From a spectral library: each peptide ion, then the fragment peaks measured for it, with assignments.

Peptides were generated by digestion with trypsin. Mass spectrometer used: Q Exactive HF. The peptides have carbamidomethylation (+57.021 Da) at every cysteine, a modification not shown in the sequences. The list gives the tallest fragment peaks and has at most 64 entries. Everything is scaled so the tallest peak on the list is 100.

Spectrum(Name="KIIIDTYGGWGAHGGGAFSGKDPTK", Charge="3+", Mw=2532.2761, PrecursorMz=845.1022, mz=np.array([175.118, 197.165, 199.179, 204.087, 224.175, 227.177, 242.186, 248.159, 337.259, 341.255, 345.169, 345.213, 355.270, 440.360, 460.239, 468.356, 583.381, 629.809, 630.302, 706.860, 786.881, 788.393, 804.398, 813.419, 815.389, 835.919, 836.421, 836.931, 839.091, 839.428, 860.417, 925.432, 925.938, 974.971, 975.963, 1024.457, 1033.471, 1058.493, 1064.528, 1081.001, 1086.513, 1090.018, 1095.030, 1095.540, 1106.508, 1107.513, 1121.565, 1122.555, 1137.557, 1146.563, 1203.099, 1203.605, 1235.601, 1258.615, 1259.600, 1275.676, 1347.646, 1348.662, 1386.672, 1447.731, 1448.681, 1606.718, 1722.743, 1834.815]), intensity=np.array([8, 52, 9, 18, 7, 8, 42, 8, 9, 8, 7, 100, 28, 8, 16, 7, 17, 18, 13, 7, 7, 17, 6, 36, 9, 5, 6, 16, 8, 29, 7, 9, 19, 6, 45, 7, 57, 6, 9, 7, 8, 67, 8, 32, 7, 18, 46, 26, 8, 78, 17, 34, 6, 20, 6, 18, 20, 29, 9, 20, 7, 6, 6, 7]), ann=["", "", "internal II-CO", "", "b2-H2O", "internal II", "b2", "y2", "b3-H2O", "", "", "y3", "b3", "a4", "y4", "b4", "b5", "y13^2+", "", "b13^2+", "y16^2+", "", "", "", "y17^2+", "", "", "", "prec-H2O^3+", "prec-NH3^3+", "", "y19^2+", "y19^2+ M+1", "", "y20^2+", "y21-H2O^2+", "y21^2+", "", "y11", "y22-H2O^2+", "b22-NH3^2+", "y22^2+", "b22^2+", "", "", "", "y12", "", "y23-H2O^2+", "y23^2+", "y24^2+", "y24^2+ M+1", "", "y13", "", "b12", "", "", "y15", "", "", "", "", ""])
Certainty: 99%

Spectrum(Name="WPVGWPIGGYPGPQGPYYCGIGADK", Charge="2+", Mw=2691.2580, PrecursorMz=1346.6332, mz=np.array([204.086, 256.144, 262.139, 268.166, 284.138, 333.174, 380.189, 390.197, 397.222, 426.249, 446.239, 454.245, 467.273, 469.220, 474.232, 503.277, 511.263, 560.305, 595.301, 596.318, 612.328, 623.294, 640.325, 650.362, 660.313, 720.334, 790.361, 790.872, 808.435, 836.440, 860.391, 883.395, 893.448, 927.469, 950.476, 1026.975, 1085.554, 1097.528, 1113.550, 1120.017, 1143.523, 1144.508, 1190.515, 1200.534, 1210.608, 1253.584, 1267.621, 1338.639, 1425.644, 1433.620, 1434.603, 1482.680, 1483.649, 1492.736, 1493.713, 1549.738, 1562.687, 1579.720, 1742.766, 1799.795, 1856.839, 1857.815, 1955.896, 2052.927]), intensity=np.array([7, 4, 6, 8, 6, 5, 5, 30, 10, 16, 9, 26, 5, 4, 7, 6, 6, 16, 10, 5, 27, 6, 28, 6, 7, 15, 9, 7, 5, 11, 6, 11, 5, 7, 5, 15, 10, 7, 29, 7, 15, 7, 6, 23, 4, 4, 5, 5, 17, 9, 4, 8, 7, 7, 8, 5, 4, 100, 8, 9, 23, 21, 5, 55]), ann=["", "a2", "y2", "internal PIG", "b2", "y3", "internal PGPQ", "y4", "internal WPI", "", "", "internal GWPI", "", "", "", "y5", "", "y6", "", "", "", "", "", "internal PVGWPI", "", "y7", "y15^2+", "", "", "b7", "", "y8", "", "", "b9", "", "a10", "", "b10", "", "y10", "", "", "y11", "b11", "y24^2+", "b12", "", "y13", "", "", "y14", "", "b14", "", "b15", "y15-NH3", "y15", "y16", "y17", "y18", "", "b18-NH3", ""])
Certainty: 99%